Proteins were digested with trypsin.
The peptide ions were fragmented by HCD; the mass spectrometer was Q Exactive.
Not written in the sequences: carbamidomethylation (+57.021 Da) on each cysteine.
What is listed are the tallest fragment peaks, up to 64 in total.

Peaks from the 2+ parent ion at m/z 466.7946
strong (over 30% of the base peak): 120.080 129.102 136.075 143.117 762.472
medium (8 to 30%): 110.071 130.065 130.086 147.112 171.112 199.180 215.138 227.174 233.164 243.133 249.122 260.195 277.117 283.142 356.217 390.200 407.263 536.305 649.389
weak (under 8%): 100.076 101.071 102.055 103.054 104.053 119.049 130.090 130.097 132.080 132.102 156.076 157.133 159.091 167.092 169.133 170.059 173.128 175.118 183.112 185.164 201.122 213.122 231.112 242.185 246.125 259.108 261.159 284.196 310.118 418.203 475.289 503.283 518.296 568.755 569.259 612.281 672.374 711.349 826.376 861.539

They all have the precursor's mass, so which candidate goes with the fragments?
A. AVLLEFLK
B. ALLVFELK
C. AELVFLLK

Option A, AVLLEFLK. Matching the b and y ions to the spectrum gives 9 for A, 4 for B and 3 for C.

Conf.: confident, 99%
Annotation:
* 147.112 = y1
* 260.195 = y2
* 407.263 = y3
* 536.305 = y4
* 649.389 = y5
* 762.472 = y6
* 861.539 = y7
* 171.112 = b2
* 284.196 = b3
* 129.102 = y1-H2O
* 130.086 = y1-NH3
* 242.185 = y2-H2O
* 518.296 = y4-H2O
* 143.117 = a2
* 199.180 = internal LL-CO
* 215.138 = internal LE-CO
* 227.174 = internal LL
* 233.164 = internal FL-CO
* 243.133 = internal LE
* 249.122 = internal EF-CO
* 259.108 = internal EF-H2O
* 261.159 = internal FL
* 277.117 = internal EF
* 356.217 = internal LLE
* 390.200 = internal LEF
* 503.283 = internal LLEF
* 102.055 = immonium E
* 120.080 = immonium F